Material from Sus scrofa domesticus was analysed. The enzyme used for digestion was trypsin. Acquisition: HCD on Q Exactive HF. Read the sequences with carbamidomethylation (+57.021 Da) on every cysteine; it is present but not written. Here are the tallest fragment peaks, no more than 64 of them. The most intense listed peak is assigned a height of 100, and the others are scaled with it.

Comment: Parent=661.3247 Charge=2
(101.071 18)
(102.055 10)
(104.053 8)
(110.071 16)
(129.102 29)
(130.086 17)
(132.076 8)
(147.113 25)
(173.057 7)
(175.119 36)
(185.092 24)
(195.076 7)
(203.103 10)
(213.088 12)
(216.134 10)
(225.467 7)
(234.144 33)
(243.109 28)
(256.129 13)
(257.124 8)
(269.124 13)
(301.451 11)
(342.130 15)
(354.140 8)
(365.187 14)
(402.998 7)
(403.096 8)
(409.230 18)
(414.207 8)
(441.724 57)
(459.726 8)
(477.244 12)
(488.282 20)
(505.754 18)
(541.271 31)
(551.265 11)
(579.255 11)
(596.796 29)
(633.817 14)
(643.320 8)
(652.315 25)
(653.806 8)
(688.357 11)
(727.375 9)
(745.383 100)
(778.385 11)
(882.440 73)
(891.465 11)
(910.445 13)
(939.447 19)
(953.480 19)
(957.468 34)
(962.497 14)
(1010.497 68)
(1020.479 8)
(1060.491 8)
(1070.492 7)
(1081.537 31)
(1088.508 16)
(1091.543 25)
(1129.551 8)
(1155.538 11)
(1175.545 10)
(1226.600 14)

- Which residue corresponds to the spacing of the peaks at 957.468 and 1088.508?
  That is a gap of 131.040, so it matches methionine (M) (residue mass 131.040).

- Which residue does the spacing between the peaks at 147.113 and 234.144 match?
  Here the gap is 87.031, a match for serine (S) with its residue mass of 87.032.

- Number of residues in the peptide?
  It contains 11 residues.

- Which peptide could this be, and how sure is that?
  ETEALRQEMSK, very strong

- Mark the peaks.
  101.071: Q immonium, 102.055: a1, 104.053: M immonium, 129.102: y1-H2O, 130.086: y1-NH3, 147.113: y1, 203.103: a2, 213.088: b2-H2O, 216.134: y2-H2O, 234.144: y2, 342.130: b3-H2O, 365.187: y3, 414.207: int RQE, 579.255: b10-H2O²⁺, 596.796: y10²⁺, 652.315: parent-H2O²⁺, 778.385: y6, 891.465: y7, 939.447: b8-H2O, 957.468: b8, 962.497: y8, 1070.492: b9-H2O, 1088.508: b9, 1091.543: y9, 1175.545: b10

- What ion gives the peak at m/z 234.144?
  m/z 234.144 is due to y2, that is, the last 2 residues (SK), charge 1+.

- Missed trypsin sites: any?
  missed=1; after R6.